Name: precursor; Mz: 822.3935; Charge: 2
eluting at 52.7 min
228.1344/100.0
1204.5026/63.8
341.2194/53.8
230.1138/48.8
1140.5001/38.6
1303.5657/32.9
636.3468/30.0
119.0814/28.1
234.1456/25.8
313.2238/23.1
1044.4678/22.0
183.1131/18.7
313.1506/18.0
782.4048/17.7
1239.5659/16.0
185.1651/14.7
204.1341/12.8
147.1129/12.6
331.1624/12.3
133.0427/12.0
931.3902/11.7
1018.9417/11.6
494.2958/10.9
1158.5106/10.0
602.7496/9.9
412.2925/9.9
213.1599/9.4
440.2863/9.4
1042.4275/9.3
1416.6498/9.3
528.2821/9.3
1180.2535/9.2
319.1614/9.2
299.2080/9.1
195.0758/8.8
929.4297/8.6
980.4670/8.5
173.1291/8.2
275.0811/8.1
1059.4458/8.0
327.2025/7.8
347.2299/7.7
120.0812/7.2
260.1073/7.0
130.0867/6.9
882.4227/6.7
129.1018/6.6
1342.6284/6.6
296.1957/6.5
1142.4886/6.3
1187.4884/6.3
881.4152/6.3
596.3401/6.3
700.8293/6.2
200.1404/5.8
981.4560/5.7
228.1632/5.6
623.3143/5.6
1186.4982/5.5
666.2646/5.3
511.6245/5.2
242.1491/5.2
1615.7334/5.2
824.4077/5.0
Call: GAVLVC[Carbamidomethyl]DM[Oxidation]SSNFLSK (99%)
Calculated monoisotopic mass: 1642.7695 Da; Precursor mass error: +1.8 ppm; Cleavages seen: 10 of 14; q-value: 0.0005; Protein: Phosphoserine aminotransferase (PSAT1, Q9Y617); Taxon: Homo sapiens; Residues the ladder does not order: G1-V3, S9-N11
Peak annotations:
120.0812 immonium F
129.1018 y_1-18
130.0867 y_1-17
133.0427 immonium C(cam)
147.1129 y_1
185.1651 internal VL-28
200.1404 a_3
213.1599 internal VL
228.1344 b_3
234.1456 y_2
260.1073 internal VC[Carbamidomethyl]
313.2238 a_4
341.2194 b_4
347.2299 y_3
412.2925 a_5
440.2863 b_5
494.2958 y_4
602.7496 y_10^2
782.4048 y_7
929.4297 y_8
931.3902 b_9-18
980.4670 y_9-64
1044.4678 y_9
1140.5001 y_10-64
1186.4982 y_10-18
1204.5026 y_10
1239.5659 y_11-64
1303.5657 y_11
1416.6498 y_12

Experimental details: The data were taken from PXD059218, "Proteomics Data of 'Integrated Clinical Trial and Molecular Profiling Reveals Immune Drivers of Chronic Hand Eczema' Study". The sample under study is from Homo sapiens. Conditions of this sample: material: skin. The enzyme used for digestion was trypsin. The fragmentation method was HCD, and the measurements were made on Orbitrap Exploris 480.